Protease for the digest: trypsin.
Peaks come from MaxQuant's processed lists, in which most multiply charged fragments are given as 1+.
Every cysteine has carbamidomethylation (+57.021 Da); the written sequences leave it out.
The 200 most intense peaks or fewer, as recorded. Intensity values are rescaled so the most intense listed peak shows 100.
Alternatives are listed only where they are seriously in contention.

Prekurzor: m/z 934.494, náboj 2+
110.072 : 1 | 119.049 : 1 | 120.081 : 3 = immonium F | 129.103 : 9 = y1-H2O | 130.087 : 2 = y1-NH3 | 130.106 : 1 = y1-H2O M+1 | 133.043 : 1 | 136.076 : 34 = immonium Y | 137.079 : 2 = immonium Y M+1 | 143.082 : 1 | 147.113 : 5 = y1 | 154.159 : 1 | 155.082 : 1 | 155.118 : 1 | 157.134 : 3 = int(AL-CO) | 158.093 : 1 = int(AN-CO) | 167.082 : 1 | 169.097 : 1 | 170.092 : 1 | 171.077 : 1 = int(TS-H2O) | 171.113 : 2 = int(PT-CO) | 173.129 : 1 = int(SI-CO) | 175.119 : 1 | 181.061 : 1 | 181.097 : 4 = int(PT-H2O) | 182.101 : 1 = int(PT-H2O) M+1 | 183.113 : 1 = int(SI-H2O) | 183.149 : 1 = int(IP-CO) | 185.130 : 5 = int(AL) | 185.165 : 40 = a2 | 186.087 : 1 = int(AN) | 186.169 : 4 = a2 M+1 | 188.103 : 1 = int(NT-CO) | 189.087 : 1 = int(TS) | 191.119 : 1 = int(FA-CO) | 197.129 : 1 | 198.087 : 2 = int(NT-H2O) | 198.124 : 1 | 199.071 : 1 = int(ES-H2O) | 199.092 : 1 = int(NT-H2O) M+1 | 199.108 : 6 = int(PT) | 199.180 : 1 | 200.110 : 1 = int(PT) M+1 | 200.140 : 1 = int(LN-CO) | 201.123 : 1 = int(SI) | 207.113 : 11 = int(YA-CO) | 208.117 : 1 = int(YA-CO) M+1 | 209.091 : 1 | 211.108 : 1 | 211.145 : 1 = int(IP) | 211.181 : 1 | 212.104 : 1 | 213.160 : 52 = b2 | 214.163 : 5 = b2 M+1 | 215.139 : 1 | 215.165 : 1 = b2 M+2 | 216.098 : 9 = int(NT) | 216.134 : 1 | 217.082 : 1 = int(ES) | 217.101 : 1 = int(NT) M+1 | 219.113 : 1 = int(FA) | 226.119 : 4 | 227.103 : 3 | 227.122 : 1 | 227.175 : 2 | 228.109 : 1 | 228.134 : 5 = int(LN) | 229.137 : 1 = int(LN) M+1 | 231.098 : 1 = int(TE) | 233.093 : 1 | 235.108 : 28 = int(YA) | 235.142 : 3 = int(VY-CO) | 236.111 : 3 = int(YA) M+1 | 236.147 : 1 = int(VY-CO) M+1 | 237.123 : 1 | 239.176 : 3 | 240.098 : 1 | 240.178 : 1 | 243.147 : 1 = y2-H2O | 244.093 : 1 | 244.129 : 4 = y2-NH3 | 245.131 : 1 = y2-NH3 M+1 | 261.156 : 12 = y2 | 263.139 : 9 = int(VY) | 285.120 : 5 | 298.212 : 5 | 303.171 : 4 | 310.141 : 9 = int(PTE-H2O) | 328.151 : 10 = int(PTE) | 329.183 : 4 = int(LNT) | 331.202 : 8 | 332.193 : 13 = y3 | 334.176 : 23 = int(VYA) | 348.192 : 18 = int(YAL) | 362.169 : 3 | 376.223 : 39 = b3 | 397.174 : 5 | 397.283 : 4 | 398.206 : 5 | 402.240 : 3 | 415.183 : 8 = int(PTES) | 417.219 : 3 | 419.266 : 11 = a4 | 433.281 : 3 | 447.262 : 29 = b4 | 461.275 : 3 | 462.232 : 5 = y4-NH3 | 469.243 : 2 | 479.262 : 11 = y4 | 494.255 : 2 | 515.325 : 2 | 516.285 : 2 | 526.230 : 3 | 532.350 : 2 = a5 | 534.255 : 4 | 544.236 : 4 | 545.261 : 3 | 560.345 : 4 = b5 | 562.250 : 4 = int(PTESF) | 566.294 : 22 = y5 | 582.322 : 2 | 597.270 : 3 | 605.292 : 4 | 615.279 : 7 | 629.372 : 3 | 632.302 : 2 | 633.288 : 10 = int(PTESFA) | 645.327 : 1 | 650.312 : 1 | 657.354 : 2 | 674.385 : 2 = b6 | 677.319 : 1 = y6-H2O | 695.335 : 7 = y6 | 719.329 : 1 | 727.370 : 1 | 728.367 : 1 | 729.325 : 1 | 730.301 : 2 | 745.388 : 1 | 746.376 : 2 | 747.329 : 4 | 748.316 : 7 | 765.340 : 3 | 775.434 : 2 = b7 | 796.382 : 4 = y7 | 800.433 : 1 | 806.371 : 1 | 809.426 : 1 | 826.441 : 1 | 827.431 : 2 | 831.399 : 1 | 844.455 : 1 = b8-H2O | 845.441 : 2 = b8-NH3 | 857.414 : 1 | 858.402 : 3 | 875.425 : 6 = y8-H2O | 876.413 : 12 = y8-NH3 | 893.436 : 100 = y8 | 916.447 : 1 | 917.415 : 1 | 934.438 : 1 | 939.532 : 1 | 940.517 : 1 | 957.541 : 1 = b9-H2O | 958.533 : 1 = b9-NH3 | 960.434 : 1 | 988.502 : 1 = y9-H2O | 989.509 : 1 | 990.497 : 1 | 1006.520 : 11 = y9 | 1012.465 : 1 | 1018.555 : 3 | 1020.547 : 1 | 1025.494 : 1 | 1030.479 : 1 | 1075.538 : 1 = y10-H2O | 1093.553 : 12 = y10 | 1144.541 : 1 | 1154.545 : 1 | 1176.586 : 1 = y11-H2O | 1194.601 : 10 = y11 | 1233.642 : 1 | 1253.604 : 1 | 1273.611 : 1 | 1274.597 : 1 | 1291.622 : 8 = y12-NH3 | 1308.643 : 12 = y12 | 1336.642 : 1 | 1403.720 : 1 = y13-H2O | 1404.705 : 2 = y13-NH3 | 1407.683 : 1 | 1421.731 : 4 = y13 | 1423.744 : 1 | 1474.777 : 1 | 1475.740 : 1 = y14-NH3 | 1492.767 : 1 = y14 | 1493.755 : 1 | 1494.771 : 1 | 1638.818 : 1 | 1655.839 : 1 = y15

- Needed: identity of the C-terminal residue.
  Lysine (K).

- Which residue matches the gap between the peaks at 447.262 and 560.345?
  The gap comes to 113.083. The residue that fits is leucine or isoleucine (L/I), residue mass 113.084.

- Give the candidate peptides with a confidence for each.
  IVYALNTSIPTESFANK (prob. 0.99)

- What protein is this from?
  Protein MIX23 (LOC118268266, A0A2H1WUR8, Spodoptera frugiperda), residues 27 to 43.